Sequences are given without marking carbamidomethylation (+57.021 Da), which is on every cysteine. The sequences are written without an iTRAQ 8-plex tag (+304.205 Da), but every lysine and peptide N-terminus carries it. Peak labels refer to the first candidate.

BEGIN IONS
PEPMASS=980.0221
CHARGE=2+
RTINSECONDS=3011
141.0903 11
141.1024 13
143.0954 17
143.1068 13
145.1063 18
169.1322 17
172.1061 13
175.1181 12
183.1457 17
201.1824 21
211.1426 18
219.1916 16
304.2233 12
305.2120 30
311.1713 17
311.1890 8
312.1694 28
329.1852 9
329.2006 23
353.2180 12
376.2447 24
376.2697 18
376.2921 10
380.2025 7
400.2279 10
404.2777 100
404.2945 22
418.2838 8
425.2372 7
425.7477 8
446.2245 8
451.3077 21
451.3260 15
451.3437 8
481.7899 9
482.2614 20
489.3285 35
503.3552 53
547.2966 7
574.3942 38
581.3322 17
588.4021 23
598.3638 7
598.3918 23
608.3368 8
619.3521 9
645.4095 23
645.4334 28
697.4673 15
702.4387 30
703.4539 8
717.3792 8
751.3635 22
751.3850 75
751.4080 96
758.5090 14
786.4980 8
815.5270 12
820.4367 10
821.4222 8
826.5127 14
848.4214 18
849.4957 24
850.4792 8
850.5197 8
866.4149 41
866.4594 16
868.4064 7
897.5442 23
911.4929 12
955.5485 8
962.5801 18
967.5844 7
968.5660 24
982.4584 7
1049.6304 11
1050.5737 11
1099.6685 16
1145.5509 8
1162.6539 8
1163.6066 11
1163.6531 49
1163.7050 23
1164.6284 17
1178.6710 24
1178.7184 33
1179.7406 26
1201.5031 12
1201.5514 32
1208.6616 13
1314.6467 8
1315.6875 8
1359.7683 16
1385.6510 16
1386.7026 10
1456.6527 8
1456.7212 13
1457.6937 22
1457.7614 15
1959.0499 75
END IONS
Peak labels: y1 at 175.1181, y4 at 400.2279, y5 at 547.2966, y7 at 751.3850, y8 at 866.4149, y13 at 1385.6510, b1 at 404.2777, b2 at 503.3552, b3 at 574.3942, b4 at 645.4334, b5 at 758.5090, b6 at 815.5270, b9 at 1208.6616, y3-NH3 at 312.1694, a1 at 376.2921, whole tag at 305.2120
Assignment: VVAALGYDN(deam)GFFAPGR [secure]
Chemical formula: C84[13C]7H135N22[15N]O25
Precursor mass error: +4.7 ppm
Matched intensity: 25%
From protein: Beta-glucosidase (Ahy_B05g075276, A0A444Z0X0)
Residues: 213-228
Species: Arachis hypogaea
Residues whose order the peaks leave open: Y7-D8, G10-F11, A13-G15

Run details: organism=Arachis hypogaea. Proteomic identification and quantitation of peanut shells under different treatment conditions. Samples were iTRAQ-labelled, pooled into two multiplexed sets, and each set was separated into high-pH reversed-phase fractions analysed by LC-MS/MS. The sample: run type: fraction series; material: shell; extract: high-pH reversed-phase peptide fraction; itraq channels: mixed treatment conditions. Enzymatic digestion was performed using trypsin. Source instrument: TripleTOF 5600.